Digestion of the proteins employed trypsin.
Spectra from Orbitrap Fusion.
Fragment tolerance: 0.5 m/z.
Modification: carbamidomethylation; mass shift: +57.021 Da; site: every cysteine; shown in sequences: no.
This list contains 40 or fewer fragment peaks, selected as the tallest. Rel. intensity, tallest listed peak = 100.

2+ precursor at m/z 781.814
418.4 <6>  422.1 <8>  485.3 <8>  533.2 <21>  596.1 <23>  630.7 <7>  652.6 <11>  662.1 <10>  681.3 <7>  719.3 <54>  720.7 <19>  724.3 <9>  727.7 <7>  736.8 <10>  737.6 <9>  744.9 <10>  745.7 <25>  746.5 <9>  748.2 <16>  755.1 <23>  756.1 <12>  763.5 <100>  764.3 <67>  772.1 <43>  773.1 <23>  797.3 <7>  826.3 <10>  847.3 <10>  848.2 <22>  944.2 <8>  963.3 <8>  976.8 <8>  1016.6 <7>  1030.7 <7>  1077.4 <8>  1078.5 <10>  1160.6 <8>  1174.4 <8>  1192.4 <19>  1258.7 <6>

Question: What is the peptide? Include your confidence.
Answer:
#1 EEINDNEGEDENR 0.99

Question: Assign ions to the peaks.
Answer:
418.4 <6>[y3]  422.1 <8>[unknown]  485.3 <8>[unknown]  533.2 <21>[y4]  596.1 <23>[y10 2+]  630.7 <7>[unknown]  652.6 <11>[y11 2+]  662.1 <10>[y5]  681.3 <7>[unknown]  719.3 <54>[y6]  720.7 <19>[unknown]  724.3 <9>[unknown]  727.7 <7>[unknown]  736.8 <10>[unknown]  737.6 <9>[unknown]  744.9 <10>[unknown]  745.7 <25>[unknown]  746.5 <9>[unknown]  748.2 <16>[unknown]  755.1 <23>[unknown]  756.1 <12>[unknown]  763.5 <100>[unknown]  764.3 <67>[unknown]  772.1 <43>[unknown]  773.1 <23>[unknown]  797.3 <7>[unknown]  826.3 <10>[b7-H2O]  847.3 <10>[unknown]  848.2 <22>[y7]  944.2 <8>[y8-H2O]  963.3 <8>[unknown]  976.8 <8>[unknown]  1016.6 <7>[unknown]  1030.7 <7>[unknown]  1077.4 <8>[y9]  1078.5 <10>[unknown]  1160.6 <8>[unknown]  1174.4 <8>[y10-NH3]  1192.4 <19>[unknown]  1258.7 <6>[unknown]

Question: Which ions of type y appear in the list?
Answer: y3, y4, y5, y6, y7, y9, y10 and y11.

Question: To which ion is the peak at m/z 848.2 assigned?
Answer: You are looking at y7 at m/z 848.2, which corresponds to the last 7 residues (EGEDENR), charge 1+.

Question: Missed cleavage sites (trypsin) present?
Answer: None were missed.

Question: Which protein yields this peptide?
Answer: Endoplasmin homolog (KP509_32G055000, A0A8T2QTH4), residues 487 to 499.